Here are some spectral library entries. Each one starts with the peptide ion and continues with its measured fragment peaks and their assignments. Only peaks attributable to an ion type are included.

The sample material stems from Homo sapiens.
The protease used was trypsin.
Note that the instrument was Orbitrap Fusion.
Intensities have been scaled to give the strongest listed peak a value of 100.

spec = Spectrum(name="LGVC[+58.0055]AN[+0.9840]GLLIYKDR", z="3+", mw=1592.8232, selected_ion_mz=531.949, peak_mz=np.array([129.10, 136.08, 143.12, 157.10, 171.11, 175.12, 205.06, 233.06, 233.10, 261.09, 270.18, 286.14, 290.15, 318.11, 399.23, 404.24, 418.24, 489.29, 537.81, 546.81, 581.31, 653.83, 662.84, 694.39, 712.36, 740.88, 807.48, 920.56, 977.58, 1092.61, 1163.65, 1324.66]), relInt=np.array([47, 11, 15, 12, 43, 39, 34, 18, 18, 8, 16, 16, 14, 16, 8, 15, 23, 48, 8, 67, 100, 17, 73, 88, 9, 28, 68, 19, 28, 67, 17, 13]), ion=["int(GV-28)", "immonium Y", "a2", "int(GV)", "b2", "y1", "int(C[+58.0055]A-28)", "int(C[+58.0055]A)", "int(VC[+58.0055]-28)", "int(VC[+58.0055])", "b3", "int(N[+0.9840]GL)", "y2", "int(GVC[+58.0055])", "int(N[+0.9840]GLL)", "y6(2+)", "y3", "y8(2+)", "y9-18(2+)", "y9(2+)", "y4", "y11-18(2+)", "y11(2+)", "y5", "y12(2+)", "y13(2+)", "y6", "y7", "y8", "y9", "y10", "y11"])
Certainty: 99%

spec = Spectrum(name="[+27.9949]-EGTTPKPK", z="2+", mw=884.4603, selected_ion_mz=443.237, peak_mz=np.array([129.10, 130.05, 130.09, 147.11, 158.05, 185.09, 197.06, 199.11, 203.10, 215.07, 226.16, 244.17, 276.68, 285.69, 288.12, 298.10, 316.12, 327.20, 372.26, 399.15, 434.23, 451.30, 469.32, 570.37, 671.40]), relInt=np.array([55, 5, 13, 18, 13, 15, 11, 5, 5, 10, 80, 100, 5, 7, 7, 31, 9, 16, 13, 31, 22, 5, 68, 41, 10]), ion=["y1-18", "a1", "y1-17", "y1", "b1", "int(TT-18)", "b2-18", "int(TP)", "int(TT)", "b2", "y2-18", "y2", "y5-18(2+)", "y5(2+)", "a3", "b3-18", "b3", "y6-18(2+)", "y3", "b4-18", "parent-18(2+)", "y4-18", "y4", "y5", "y6"])
Certainty: 90%